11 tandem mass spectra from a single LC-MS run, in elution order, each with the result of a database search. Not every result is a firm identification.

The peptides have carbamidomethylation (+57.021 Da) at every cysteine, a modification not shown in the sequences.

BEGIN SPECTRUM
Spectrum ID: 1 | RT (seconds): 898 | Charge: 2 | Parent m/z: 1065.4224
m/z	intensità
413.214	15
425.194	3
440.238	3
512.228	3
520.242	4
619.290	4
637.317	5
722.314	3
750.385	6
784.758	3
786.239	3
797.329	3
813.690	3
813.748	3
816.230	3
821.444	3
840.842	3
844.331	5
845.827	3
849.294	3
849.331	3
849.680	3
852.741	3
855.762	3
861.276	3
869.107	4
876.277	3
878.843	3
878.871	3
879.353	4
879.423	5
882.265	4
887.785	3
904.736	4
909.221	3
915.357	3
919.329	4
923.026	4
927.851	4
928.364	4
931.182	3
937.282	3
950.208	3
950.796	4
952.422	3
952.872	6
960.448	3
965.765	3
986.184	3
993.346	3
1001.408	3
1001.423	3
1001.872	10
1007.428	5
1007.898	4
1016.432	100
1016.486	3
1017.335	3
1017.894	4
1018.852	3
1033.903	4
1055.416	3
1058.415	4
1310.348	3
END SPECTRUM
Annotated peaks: y3 = 413.21; y5 = 637.32; y6 = 750.39; y7 = 879.42; b15^2+ = 927.85; y5-18 = 619.29; y16-17^2+ = 1001.41; b15-98^2+ = 878.87; b15-17^2+ = 919.33; precursor-98^2+ = 1016.43
Proposed sequence: (pyro)-QEEEREQGS(ph)DEISHHEK, very likely, 90%
Calculated monoisotopic mass: 2128.8335 Da
Mass error: -1.5 ppm
Bond coverage: 5 of 16
From protein: Caldesmon (CALD1, Q05682)

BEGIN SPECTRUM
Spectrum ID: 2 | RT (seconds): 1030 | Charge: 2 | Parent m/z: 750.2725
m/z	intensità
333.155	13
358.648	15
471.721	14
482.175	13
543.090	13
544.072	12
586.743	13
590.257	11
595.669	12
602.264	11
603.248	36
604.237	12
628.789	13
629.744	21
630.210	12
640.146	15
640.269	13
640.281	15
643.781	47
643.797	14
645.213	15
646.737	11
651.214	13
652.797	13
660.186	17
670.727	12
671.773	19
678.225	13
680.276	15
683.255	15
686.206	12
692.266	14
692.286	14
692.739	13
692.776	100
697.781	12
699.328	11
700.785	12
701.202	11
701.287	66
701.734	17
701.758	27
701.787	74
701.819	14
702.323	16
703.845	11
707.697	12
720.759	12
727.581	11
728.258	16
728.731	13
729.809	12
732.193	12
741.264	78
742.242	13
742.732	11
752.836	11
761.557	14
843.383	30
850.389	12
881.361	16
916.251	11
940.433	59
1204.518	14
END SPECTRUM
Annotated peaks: y7 = 843.38; y8 = 940.43; b4-17 = 543.09; b5-17 = 640.15; precursor-98^2+ = 701.29; precursor-18^2+ = 741.26; precursor-98^2+ iso1 = 701.79
Proposed sequence: QS(ph)PS(ph)PPPEEESR, toss-up, 60%; else other, toss-up, 40%

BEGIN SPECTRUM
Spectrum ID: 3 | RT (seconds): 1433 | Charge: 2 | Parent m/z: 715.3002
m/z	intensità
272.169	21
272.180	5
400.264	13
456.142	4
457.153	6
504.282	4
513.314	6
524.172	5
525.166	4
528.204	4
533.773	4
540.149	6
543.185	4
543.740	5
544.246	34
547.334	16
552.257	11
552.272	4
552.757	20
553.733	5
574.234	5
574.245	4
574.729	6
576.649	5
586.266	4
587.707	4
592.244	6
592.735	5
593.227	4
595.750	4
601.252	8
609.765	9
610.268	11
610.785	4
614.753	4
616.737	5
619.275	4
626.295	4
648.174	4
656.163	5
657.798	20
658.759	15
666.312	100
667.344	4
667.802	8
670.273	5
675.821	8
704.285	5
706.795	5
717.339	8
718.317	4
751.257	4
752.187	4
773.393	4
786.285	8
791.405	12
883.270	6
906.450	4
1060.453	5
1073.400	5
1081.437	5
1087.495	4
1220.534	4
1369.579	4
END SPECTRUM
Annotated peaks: y2 = 272.17; y3 = 400.26; y4 = 547.33; y6 = 791.41; y7 = 906.45; y9^2+ = 601.25; y10^2+ = 658.76; b4 = 524.17; b7 = 883.27; y6-18 = 773.39; y8-18^2+ = 528.20; y9-98^2+ = 552.26; y9-18^2+ = 592.24; y9-17^2+ = 592.74; y10-98^2+ = 609.77; b6-98 = 670.27; b9-98 = 1060.45; precursor-98^2+ = 666.31; precursor-17^2+ = 706.80; y10-98^2+ iso1 = 610.27
Proposed sequence: LDQS(ph)DEDFKPR, near certain, 99%
Calculated monoisotopic mass: 1428.5922 Da
Mass error: -4.5 ppm
Bond coverage: 7 of 10
From protein: Chondroitin sulfate glucuronyltransferase (CHPF2, Q9P2E5)

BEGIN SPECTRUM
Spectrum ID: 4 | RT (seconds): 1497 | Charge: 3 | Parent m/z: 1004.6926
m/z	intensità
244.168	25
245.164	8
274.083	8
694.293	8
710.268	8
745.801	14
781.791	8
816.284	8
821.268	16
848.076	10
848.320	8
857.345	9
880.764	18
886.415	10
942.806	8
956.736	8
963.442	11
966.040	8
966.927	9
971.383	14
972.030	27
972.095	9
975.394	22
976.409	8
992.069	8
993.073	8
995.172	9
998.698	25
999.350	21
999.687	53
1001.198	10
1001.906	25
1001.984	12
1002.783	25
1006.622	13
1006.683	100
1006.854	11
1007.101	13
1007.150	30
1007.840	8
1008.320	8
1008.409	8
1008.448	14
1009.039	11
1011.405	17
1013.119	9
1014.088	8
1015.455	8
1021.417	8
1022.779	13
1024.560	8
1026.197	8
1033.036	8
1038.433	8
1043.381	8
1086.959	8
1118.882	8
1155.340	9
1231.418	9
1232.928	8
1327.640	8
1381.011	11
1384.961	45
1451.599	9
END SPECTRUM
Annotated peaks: y2 = 244.17; y24^2+ = 1381.01; b24^2+ = 1384.96; b14-17^2+ = 781.79; precursor-98^3+ = 972.03; precursor-18^3+ = 998.70
Proposed sequence: HNQGDSDDDVEETHPMDGNDSDY(ph)DPK, long shot, 30%; else HNQGDS(ph)DDDVEETHPMDGNDSDYDPK, long shot, 25%; else other, toss-up, 45%
The fragments leave the site open.

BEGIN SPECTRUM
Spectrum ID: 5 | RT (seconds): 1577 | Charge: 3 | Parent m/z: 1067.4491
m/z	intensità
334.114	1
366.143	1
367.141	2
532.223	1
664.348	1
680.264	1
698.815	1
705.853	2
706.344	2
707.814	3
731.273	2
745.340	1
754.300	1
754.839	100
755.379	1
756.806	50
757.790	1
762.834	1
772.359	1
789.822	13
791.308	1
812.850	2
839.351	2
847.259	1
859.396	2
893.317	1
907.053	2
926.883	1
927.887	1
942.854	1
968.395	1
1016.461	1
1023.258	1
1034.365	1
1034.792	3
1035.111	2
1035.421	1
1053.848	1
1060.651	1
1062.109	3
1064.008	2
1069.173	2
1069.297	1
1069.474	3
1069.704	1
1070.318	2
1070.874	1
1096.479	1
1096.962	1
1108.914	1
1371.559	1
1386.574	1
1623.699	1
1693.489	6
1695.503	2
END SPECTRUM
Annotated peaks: y7 = 772.36; y8 = 859.40; y14^2+ = 789.82; y15^2+ = 839.35; y17^2+ = 968.40; b5 = 532.22; precursor-98^3+ = 1034.79
Proposed sequence: SSEEVDGQHPAQEEVPES(ph)PQTSGPEAENR, toss-up, 45%; else SSEEVDGQHPAQEEVPESPQT(ph)SGPEAENR, long shot, 5%; else other, toss-up, 50%
The fragments leave the site open.

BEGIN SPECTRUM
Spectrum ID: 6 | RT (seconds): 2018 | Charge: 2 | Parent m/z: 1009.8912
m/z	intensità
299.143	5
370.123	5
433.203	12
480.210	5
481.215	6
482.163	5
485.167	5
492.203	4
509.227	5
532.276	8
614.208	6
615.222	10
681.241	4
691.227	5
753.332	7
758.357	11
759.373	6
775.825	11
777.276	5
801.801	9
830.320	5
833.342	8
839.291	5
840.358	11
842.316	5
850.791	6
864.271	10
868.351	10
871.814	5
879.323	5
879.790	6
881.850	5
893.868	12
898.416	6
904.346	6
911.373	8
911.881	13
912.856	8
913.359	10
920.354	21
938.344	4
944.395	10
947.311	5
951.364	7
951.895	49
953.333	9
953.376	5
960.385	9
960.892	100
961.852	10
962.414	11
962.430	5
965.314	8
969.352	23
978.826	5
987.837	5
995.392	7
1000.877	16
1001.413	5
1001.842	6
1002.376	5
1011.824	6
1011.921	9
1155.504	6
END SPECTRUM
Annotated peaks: y4 = 480.21; y6 = 753.33; y7 = 840.36; y10 = 1155.50; y13^2+ = 775.83; y14^2+ = 833.34; b7 = 864.27; b8 = 965.31; y8-17 = 938.34; y16-98^2+ = 911.37; y16-18^2+ = 951.36; b8-18 = 947.31; precursor-98^2+ = 960.89; precursor-18^2+ = 1000.88; y16-98^2+ iso1 = 911.88
Proposed sequence: VSS(ph)DEEHTVDSCISDMK, likely, 65%; else VS(ph)SDEEHTVDSCISDMK, long shot, 35%
The fragments leave the site open.
From protein: Ubiquitin carboxyl-terminal hydrolase 34 (USP34, Q70CQ2)

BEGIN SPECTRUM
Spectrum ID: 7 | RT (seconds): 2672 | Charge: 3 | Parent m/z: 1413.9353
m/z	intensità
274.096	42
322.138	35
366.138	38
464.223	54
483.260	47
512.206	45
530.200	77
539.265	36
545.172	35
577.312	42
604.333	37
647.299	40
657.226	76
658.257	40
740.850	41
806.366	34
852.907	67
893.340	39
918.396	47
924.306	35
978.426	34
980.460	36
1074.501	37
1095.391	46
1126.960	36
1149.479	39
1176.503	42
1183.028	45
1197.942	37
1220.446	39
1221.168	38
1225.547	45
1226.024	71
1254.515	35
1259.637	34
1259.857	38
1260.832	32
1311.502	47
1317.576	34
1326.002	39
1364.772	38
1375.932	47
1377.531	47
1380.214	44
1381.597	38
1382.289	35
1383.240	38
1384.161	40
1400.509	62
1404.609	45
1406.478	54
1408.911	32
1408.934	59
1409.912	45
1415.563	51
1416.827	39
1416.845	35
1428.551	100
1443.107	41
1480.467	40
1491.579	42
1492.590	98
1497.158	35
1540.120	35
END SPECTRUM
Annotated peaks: y3 = 464.22; y4 = 577.31; b3 = 322.14; b7 = 806.37; b9 = 978.43; b21-17^2+ = 1149.48
Proposed sequence: YGTELNQGDM(ox)KPPSYDSDEGNETEVQPQQNS(ph)QLMWK, long shot, 30%; else YGTELNQGDM(ox)KPPSY(ph)DSDEGNETEVQPQQNSQLMWK, long shot, 10%; else YGTELNQGDM(ox)KPPS(ph)YDSDEGNETEVQPQQNSQLMWK, long shot, 5%; else YGTELNQGDM(ox)KPPSYDS(ph)DEGNETEVQPQQNSQLMWK, long shot, 5%; else other, toss-up, 50%
The fragments leave the site open.

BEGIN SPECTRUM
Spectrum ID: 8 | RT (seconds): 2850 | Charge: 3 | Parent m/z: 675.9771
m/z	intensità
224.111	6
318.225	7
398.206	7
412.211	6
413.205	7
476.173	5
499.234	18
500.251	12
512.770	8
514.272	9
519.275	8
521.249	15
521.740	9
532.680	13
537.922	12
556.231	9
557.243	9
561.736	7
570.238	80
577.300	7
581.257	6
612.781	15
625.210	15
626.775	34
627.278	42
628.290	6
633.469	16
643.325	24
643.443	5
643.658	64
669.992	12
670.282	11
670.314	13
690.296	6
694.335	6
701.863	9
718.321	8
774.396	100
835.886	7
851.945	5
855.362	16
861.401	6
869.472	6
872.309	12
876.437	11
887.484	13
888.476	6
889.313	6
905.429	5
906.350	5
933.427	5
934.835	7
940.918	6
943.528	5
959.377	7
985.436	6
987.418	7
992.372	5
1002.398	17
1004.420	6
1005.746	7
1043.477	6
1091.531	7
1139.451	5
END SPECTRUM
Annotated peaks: y5 = 519.28; y8 = 774.40; y9 = 887.48; y10^2+ = 512.77; b4 = 625.21; b6 = 889.31; b7 = 1002.40; b8 = 1139.45; b8^2+ = 570.24; b9^2+ = 626.78; b14^2+ = 855.36; y9-18 = 869.47; b3-98 = 412.21; b5-98 = 690.30; b8-98^2+ = 521.25; precursor-98^3+ = 643.33; precursor-17^3+ = 670.31; b9^2+ iso1 = 627.28
Proposed sequence: RWS(ph)DYTLHLPTGSDVAK, very likely, 95%
Calculated monoisotopic mass: 2024.9357 Da
Mass error: -12.9 ppm
Bond coverage: 7 of 16
From protein: Transmembrane protein 168 (TMEM168, Q9H0V1)

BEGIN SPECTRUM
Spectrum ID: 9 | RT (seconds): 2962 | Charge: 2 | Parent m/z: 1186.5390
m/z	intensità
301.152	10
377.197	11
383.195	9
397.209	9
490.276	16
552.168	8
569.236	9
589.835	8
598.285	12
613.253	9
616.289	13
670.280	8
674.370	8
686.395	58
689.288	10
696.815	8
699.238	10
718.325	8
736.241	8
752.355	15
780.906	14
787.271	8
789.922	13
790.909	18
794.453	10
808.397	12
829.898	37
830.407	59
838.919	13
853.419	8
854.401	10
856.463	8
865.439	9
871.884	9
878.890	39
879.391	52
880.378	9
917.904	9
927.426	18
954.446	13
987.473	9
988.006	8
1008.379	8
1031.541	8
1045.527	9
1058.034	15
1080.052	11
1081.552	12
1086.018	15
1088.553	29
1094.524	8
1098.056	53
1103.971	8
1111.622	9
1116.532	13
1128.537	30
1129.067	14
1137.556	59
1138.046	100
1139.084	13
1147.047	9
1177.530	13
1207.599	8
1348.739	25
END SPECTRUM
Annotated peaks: y3 = 377.20; y4 = 490.28; y6 = 686.40; y8 = 954.45; y10 = 1207.60; y15^2+ = 878.89; y19^2+ = 1086.02; b3 = 301.15; b6 = 616.29; y8-98 = 856.46; y15-98^2+ = 829.90; y18-98^2+ = 987.47; b4-17 = 397.21; b6-18 = 598.29; b8-18 = 752.36; b9-18 = 865.44; precursor-98^2+ = 1137.56; precursor-18^2+ = 1177.53; internal PRTS(ph)PV = 718.33; y15-98^2+ iso1 = 830.41; y15^2+ iso1 = 879.39
Proposed sequence: NSVLSDPGLDS(ph)PRTS(ph)PVIMAR, very likely, 85%; else NSVLSDPGLDS(ph)PRT(ph)SPVIMAR, long shot, 5%
The fragments leave the site open.
Calculated monoisotopic mass: 2371.0644 Da
Mass error: -0.4 ppm
Bond coverage: 8 of 20
From protein: Rho guanine nucleotide exchange factor 11 (ARHGEF11, O15085)

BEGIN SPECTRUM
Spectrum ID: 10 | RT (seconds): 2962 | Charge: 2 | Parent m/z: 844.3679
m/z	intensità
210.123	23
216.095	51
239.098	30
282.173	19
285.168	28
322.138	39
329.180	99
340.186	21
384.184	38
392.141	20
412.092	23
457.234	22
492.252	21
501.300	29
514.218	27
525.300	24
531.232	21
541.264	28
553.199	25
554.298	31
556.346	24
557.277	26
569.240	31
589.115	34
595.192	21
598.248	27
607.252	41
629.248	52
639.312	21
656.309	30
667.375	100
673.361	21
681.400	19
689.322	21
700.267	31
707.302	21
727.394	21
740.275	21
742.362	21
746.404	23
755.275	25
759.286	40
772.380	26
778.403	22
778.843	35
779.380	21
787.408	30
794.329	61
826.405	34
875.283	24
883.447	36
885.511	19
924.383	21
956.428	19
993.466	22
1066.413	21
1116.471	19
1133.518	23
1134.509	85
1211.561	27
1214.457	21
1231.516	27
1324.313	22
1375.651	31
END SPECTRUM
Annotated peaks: b2 = 216.10; b3 = 329.18; b4 = 457.23; b5 = 554.30; b6 = 667.38; b8 = 883.45; y3-17 = 392.14; y6-98 = 707.30; y7-98 = 794.33; y7-17 = 875.28; y10-98 = 1133.52; y10-17 = 1214.46; b7-18 = 778.40; b7-17 = 779.38; internal PLE = 340.19
Proposed sequence: TNLQPLESTQS(ph)QDF, likely, 65%; else TNLQPLEST(ph)QSQDF, long shot, 30%
The fragments leave the site open.
From protein: DNA replication complex GINS protein PSF2 (GINS2, Q9Y248)

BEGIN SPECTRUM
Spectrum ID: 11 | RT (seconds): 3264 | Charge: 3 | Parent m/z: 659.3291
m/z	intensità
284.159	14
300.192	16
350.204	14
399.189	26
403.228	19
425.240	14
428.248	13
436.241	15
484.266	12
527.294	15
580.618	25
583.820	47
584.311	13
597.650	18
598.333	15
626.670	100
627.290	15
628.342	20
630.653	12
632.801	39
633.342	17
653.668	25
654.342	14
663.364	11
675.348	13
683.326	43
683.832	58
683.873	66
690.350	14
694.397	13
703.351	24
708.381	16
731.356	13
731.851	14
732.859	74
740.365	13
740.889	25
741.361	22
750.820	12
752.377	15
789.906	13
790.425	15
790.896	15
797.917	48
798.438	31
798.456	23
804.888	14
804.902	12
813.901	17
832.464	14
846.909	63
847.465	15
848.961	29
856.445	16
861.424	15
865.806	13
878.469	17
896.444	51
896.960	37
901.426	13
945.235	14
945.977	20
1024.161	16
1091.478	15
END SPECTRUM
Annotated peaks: y3 = 403.23; y11^2+ = 632.80; y12^2+ = 683.33; y13^2+ = 732.86; y15^2+ = 846.91; y16^2+ = 896.44; b3 = 284.16; b4 = 399.19; b17^2+ = 901.43; y11-98^2+ = 583.82; y13-98^2+ = 683.87; y15-98^2+ = 797.92; y16-98^2+ = 847.47; precursor-98^3+ = 626.67; internal PVDI = 425.24; y12^2+ iso1 = 683.83
Proposed sequence: SPVDIVTGGIS(ph)PVRDLDR, very likely, 90%
Calculated monoisotopic mass: 1974.9776 Da
Mass error: -6.1 ppm
Bond coverage: 8 of 17
From protein: Lipopolysaccharide-responsive and beige-like anchor protein (LRBA, P50851)

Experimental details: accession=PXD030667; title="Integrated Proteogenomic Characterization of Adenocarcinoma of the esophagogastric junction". This one is from Homo sapiens. The digest was prepared with trypsin. Measured on autoflex.